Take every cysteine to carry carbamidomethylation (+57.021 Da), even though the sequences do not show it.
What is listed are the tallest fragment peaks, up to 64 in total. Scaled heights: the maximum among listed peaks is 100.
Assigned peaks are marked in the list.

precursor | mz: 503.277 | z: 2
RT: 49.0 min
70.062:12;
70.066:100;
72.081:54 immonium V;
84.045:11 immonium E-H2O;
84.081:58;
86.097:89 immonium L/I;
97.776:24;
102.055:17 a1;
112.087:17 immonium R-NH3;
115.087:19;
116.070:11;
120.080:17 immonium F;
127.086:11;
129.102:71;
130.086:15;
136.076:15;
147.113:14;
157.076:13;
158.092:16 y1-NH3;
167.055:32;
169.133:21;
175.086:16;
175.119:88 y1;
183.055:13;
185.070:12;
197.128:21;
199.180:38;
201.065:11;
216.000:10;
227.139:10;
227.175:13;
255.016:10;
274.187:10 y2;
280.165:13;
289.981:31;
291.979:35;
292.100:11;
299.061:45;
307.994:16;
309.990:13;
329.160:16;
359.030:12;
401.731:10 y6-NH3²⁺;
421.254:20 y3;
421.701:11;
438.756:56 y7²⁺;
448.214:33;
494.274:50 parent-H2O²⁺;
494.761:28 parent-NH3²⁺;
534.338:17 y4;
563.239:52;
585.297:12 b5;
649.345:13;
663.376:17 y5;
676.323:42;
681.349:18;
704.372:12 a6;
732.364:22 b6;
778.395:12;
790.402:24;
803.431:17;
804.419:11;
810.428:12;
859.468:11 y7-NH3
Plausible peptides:
1. EGRELFVR: 99%
Modified residues: none; Elemental formula: C44H72N14O13; Calculated mass: 1004.5403 Da; Share of listed intensity explained: 36%; Cleavages seen: 6 of 7; Protein: Photosystem II CP47 reaction center protein (psbB, P56777); Residues: 350-357; Species: Arabidopsis thaliana; Precursor neutral mass: 1004.539 Da; Stretches of unproven order: G2-R3

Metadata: The material is from Arabidopsis thaliana. Recorded for this sample: material: flowers, immunoprecipitated. Digest: trypsin. The instrument was Q Exactive.